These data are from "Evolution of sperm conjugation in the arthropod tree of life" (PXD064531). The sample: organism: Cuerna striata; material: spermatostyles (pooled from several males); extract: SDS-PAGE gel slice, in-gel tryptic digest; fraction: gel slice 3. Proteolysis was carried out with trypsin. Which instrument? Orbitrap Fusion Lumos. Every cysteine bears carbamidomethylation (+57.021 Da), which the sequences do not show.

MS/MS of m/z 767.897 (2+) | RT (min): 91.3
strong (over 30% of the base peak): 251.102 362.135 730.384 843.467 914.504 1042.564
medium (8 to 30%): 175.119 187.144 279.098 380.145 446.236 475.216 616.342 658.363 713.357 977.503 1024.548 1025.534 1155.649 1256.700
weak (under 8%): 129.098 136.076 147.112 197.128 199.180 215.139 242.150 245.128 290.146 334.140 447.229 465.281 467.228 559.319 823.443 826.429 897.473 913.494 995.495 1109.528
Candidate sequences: {"DYTLQALNGLGVDR": "high, 99%"}
Monoisotopic mass: 1533.7787 Da | Explained intensity: 86% | Bonds covered: 11 of 13 | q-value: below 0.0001 | Stretches of unproven order: D1-Y2, G11-V12
Fragment matches: 175.12 [y1+]; 290.15 [y2+]; 446.24 [y4+]; 559.32 [y5+]; 616.34 [y6+]; 730.38 [y7+]; 843.47 [y8+]; 914.50 [y9+]; 1042.56 [y10+]; 1155.65 [y11+]; 1256.70 [y12+]; 279.10 [b2+]; 380.15 [b3+]; 713.36 [y7-NH3+]; 897.47 [y9-NH3+]; 1024.55 [y10-H2O+]; 1025.53 [y10-NH3+]; 362.14 [b3-H2O+]; 475.22 [b4-H2O+]; 251.10 [a2+]; 187.14 [TL-CO internal]; 197.13 [TL-H2O internal]; 215.14 [TL internal]; 242.15 [LQ internal]; 136.08 [Imm-Y]